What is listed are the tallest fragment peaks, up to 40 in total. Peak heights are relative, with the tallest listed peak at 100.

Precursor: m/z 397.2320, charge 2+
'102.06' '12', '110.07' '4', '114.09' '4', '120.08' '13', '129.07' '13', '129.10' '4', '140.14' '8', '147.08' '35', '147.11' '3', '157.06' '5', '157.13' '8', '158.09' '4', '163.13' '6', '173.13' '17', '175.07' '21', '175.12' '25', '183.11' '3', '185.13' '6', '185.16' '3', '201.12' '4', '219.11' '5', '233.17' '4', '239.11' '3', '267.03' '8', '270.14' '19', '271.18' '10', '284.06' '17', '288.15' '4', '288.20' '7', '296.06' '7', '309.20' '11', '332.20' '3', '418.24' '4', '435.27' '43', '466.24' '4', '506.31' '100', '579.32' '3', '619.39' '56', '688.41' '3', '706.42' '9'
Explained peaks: 175.12 -> y1+, 288.20 -> y2+, 435.27 -> y3+, 506.31 -> y4+, 619.39 -> y5+, 706.42 -> y6+, 175.07 -> b2+, 288.15 -> b3+, 158.09 -> y1-NH3+, 271.18 -> y2-NH3+, 418.24 -> y3-NH3+, 688.41 -> y6-H2O+, 157.06 -> b2-H2O+, 270.14 -> b3-H2O+, 147.08 -> a2+, 157.13 -> int(LA-CO), 173.13 -> int(SL-CO), 183.11 -> int(SL-H2O), 185.13 -> int(LA), 201.12 -> int(SL), 219.11 -> int(AF), 332.20 -> int(LAF), 120.08 -> imm. F
Call: SSLAFLR
Assignment confidence: 99%
Modified residues: none | Formula: C36H60N10O10 | Calculated mass: 792.4494 Da | Mass error: +0.1 ppm | Intensity explained: 78% | Backbone bonds with an ion: 6 of 6 | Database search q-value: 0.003 | Protein match: Uncharacterized protein LOC790938 (zgc:158423, A1A5Y9) | Stretches of unproven order: none

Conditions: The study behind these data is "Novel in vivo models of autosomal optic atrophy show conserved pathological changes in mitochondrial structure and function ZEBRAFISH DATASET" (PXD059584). The sample was sourced from Danio rerio. The sample: material: larval heads. Digestion of the proteins employed trypsin. Instrument: Q Exactive. Multiply charged fragments may be listed at their singly charged m/z, since the data were charge-deconvoluted.